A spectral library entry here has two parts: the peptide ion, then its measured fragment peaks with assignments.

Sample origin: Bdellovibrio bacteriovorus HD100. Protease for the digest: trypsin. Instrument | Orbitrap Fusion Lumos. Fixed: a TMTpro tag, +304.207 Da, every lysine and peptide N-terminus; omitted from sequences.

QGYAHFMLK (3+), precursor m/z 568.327
110.071  674 <imm(H)>, 201.123  24, 203.117  26, 226.822  332,
230.170  84, 232.177  23, 245.076  67, 251.122  36 <internal FM-CO>,
257.140  20 <internal HF-CO>, 279.116  21 <internal FM>, 285.134  49 <internal HF>, 305.214  127 <intact tag>,
313.185  45, 316.150  30, 323.225  211, 344.228  22,
380.708  44, 388.289  65, 390.304  53, 398.164  29,
417.233  242, 418.298  185, 431.230  449 <b5++>, 433.273  131 <b1+>,
451.320  650 <y1+>, 487.320  74, 490.294  203 <b2+>, 504.765  154 <b6++>,
505.331  210, 550.388  157, 564.404  296 <y2+>, 570.787  41,
603.877  80, 618.416  115, 625.362  131 <a3+>, 653.357  462 <b3+>,
669.398  74, 695.444  307 <y3+>, 696.384  86, 704.917  30,
722.437  41, 723.389  35, 724.395  999 <b4+>, 733.442  296,
746.436  48, 772.421  31, 773.924  49, 803.359  16,
833.459  30 <a5+>, 834.476  26, 842.514  163 <y4+>, 848.380  19,
861.450  73 <b5+>, 862.481  128, 933.517  103, 975.523  27,
977.525  24, 979.580  27 <y5+>, 980.555  49, 981.539  33,
1051.626  38, 1139.560  27 <b7+>, 1182.676  33, 1382.693  27
Estimated confidence: 90%

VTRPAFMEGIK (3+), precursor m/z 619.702
222.156  18, 226.826  145, 230.170  78, 232.176  22,
233.180  43, 290.183  19, 291.184  35, 296.202  19,
305.214  71 <intact tag>, 317.220  19, 331.218  38 <b3++>, 352.197  52,
371.231  55 <b4-NH3++>, 388.287  29, 401.266  17, 404.282  86 <b1+>,
415.262  21 <b5++>, 448.293  24, 451.319  275 <y1+>, 480.284  32 <b6-NH3++>,
488.796  18 <b6++>, 497.828  24, 505.327  22 <b2+>, 522.356  33,
540.318  41, 554.316  28 <b7++>, 564.402  48 <y2+>, 621.423  135 <y3+>,
644.402  113 <b3-NH3+>, 647.347  73 <b9++>, 689.896  54, 703.885  61 <b10++>,
712.897  63, 727.408  26 <y10++>, 750.467  82 <y4+>, 776.940  90,
812.494  91 <b5-NH3+>, 814.463  79, 848.476  542, 848.976  999,
850.481  568, 959.556  45 <b6-NH3+>, 1059.542  17, 1076.568  104,
1078.573  123, 1079.563  49, 1081.568  22, 1082.589  171 <y7-NH3+>,
1155.926  18, 1196.664  53 <y8+>, 1208.674  25 <a8+>, 1236.670  57 <b8+>,
1293.686  49 <b9+>, 1378.777  124 <a10+>, 1406.770  55 <b10+>, 1463.782  22,
1464.781  37, 1472.805  21, 1534.813  221, 1536.813  312,
1542.833  263, 1546.849  249, 1548.844  111, 1565.808  61
Estimated confidence: 99%

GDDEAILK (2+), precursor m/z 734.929
226.822  283, 230.170  158, 232.176  44, 233.179  117,
305.214  142 <intact tag>, 329.192  31, 362.235  55 <b1+>, 366.695  22,
375.701  20, 376.205  25, 388.287  33, 407.276  29,
423.740  22, 428.260  76, 450.316  24, 451.319  484 <y1+>,
477.262  168 <b2+>, 494.290  22, 495.272  22, 535.305  22,
564.403  463 <y2+>, 592.289  330 <b3+>, 649.348  47, 677.488  144 <y3+>,
693.337  50 <a4+>, 721.330  277 <b4+>, 725.921  97 <precursor-H2O++>, 732.380  73,
748.523  139 <y4+>, 750.396  103, 764.372  75 <a5+>, 792.367  557 <b5+>,
835.466  23, 858.407  27, 863.473  25, 864.492  25,
877.456  117 <a6+>, 877.568  216 <y5+>, 894.428  30, 895.433  32,
904.459  30, 905.452  619 <b6+>, 951.449  67, 952.452  97,
990.544  32 <a7+>, 992.598  119 <y6+>, 1018.535  394 <b7+>, 1018.664  26,
1036.549  39, 1107.615  30 <y7+>, 1154.595  32, 1164.642  110,
1236.677  61, 1239.685  86, 1278.697  33, 1289.701  28,
1290.689  85, 1293.699  83, 1296.717  28, 1306.725  23,
1307.713  588, 1308.713  716, 1311.721  999, 1313.731  346
Estimated confidence: 99%